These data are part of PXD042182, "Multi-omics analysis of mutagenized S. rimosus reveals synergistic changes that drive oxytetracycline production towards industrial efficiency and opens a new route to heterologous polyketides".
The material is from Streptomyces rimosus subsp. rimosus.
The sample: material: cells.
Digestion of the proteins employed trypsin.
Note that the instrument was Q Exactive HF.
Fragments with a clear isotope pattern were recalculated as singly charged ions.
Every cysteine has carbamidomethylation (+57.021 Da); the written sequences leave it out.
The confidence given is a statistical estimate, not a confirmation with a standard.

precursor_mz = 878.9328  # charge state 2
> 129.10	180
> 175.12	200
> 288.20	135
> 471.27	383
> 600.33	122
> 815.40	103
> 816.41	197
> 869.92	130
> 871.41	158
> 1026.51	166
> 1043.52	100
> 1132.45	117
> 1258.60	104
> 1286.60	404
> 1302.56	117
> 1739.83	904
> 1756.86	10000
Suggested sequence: RAGGGWEMAAIGEPAAGR
Certainty: possible, 60%
Measured neutral mass: 1755.851 Da
Peaks accounted for: 175.12 -> y1, 471.27 -> y5, 1043.52 -> y11, 1286.60 -> b13, 1026.51 -> y11-NH3, 1258.60 -> a13, 869.92 -> prec-H2O^2, 1756.86 -> prec